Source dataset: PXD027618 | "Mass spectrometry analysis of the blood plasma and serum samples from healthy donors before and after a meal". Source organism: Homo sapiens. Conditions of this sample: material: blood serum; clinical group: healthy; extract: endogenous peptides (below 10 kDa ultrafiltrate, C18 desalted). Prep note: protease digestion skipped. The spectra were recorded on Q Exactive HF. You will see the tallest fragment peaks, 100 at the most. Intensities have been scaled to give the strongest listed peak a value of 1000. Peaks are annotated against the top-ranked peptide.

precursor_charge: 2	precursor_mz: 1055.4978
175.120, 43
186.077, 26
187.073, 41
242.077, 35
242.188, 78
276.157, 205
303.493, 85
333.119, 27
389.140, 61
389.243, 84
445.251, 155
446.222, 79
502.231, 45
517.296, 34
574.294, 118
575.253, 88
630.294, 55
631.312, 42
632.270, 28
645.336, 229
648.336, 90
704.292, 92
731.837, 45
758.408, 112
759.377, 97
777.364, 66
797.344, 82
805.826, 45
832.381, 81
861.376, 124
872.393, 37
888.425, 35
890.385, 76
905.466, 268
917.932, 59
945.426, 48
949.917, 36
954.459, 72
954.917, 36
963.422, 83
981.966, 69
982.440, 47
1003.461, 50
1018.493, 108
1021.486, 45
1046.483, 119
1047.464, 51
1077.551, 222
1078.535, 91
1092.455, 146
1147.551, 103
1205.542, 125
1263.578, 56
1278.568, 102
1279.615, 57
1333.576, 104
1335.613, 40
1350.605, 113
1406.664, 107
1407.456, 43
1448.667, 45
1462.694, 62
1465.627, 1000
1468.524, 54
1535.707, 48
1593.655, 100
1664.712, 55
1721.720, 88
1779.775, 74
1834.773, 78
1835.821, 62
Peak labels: y2 = 276.157 | y3 = 389.243 | int. MEIQ = 502.231 | y4 = 517.296 | y9^2+ = 574.294 | b5 = 575.253 | y5-NH3 = 631.312 | y5 = 648.336 | b6 = 704.292 | b12^2+ = 731.837 | y6-H2O = 759.377 | b13^2+ = 797.344 | b7 = 832.381 | b14^2+ = 861.376 | y7-NH3 = 888.425 | b15^2+ = 917.932 | b8-H2O = 945.426 | y15^2+ = 954.459 | b8 = 963.422 | b16^2+ = 981.966 | parent-H2O^2+ = 1046.483 | b9 = 1092.455 | y9 = 1147.551 | b10 = 1205.542 | b14 = 1721.720
Call: AMKDEEKMEIQEMQLKE
Reliability: likely, 75%
Other possibilities: AMKDEEKMELQEMQLKE (unlikely, 25%)
Measured neutral mass: 2108.981 Da